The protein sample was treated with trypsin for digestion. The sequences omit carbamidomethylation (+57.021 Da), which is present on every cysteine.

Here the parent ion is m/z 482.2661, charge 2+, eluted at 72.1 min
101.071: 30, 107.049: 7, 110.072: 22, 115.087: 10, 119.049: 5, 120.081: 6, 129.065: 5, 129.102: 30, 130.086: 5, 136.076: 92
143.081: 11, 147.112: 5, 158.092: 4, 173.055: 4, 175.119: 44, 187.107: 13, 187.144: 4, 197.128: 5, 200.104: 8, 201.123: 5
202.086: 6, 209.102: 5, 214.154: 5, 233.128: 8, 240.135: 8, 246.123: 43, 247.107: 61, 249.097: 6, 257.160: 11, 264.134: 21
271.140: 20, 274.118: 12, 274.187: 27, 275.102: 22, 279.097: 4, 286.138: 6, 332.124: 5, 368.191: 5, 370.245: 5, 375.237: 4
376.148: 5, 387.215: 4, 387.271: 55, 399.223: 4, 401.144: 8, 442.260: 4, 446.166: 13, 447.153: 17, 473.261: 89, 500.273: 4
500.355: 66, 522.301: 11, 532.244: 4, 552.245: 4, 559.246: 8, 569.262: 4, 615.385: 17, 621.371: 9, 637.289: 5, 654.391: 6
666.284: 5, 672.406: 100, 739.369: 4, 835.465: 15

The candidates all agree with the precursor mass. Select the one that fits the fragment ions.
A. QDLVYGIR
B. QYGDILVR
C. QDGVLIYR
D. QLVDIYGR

QYGDILVR (B).

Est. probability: 99%
Fragment assignments:
  175.119 y_1 +R
  274.187 y_2 +V
  387.271 y_3 +L
  500.355 y_4 +I
  615.385 y_5 +D
  672.406 y_6 +G
  835.465 y_7 +Y
  158.092 y_1-NH3
  257.160 y_2-NH3
  370.245 y_3-NH3
  654.391 y_6-H2O
  274.118 b_2-H2O
  275.102 b_2-NH3
  332.124 b_3-NH3
  446.166 b_4-H2O
  447.153 b_4-NH3
  559.246 b_5-H2O
  101.071 a_1
  264.134 a_2
  473.261 parent-H2O^2+
  173.055 int GD
  286.138 int GDI
  399.223 int GDIL
  136.076 imm. Y